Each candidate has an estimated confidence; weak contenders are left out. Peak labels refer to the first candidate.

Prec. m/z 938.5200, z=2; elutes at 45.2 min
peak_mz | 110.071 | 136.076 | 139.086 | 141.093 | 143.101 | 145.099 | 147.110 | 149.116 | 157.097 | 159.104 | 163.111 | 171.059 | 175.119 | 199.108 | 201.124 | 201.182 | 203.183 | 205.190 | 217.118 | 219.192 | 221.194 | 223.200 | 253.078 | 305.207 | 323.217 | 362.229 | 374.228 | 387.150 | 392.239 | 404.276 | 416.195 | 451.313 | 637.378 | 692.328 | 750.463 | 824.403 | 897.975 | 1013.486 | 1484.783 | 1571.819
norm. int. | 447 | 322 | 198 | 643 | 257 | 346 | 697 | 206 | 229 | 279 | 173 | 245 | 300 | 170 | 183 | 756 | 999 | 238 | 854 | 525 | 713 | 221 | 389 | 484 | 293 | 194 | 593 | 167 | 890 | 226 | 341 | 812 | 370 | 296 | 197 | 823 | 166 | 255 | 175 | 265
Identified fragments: 136.076 Y immonium; 392.239 b1; 451.313 y1; 637.378 y3; 750.463 y4; 1013.486 b6; 1484.783 y10
Candidates, best first:
1. (itraq8)-SPTYMEILGEK(itraq8) (99%)
PTMs: an iTRAQ 8-plex tag on the N-terminus and an iTRAQ 8-plex tag on K11
Elemental formula: C70[13C]14H138N18[15N]2O25S
Precursor mass error: -1.0 ppm
Matched intensity: 19%
Species: Penaeus vannamei
Order taken from the database: P2-E6, G9-E10

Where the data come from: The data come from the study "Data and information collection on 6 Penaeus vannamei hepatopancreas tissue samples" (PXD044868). Organism(s): Penaeus vannamei. Sample details: material: hepatopancreas; treatment: white spot syndrome virus infection; time: 12 h post infection. Enzyme used for proteolysis: trypsin. Instrument = Q Exactive HF.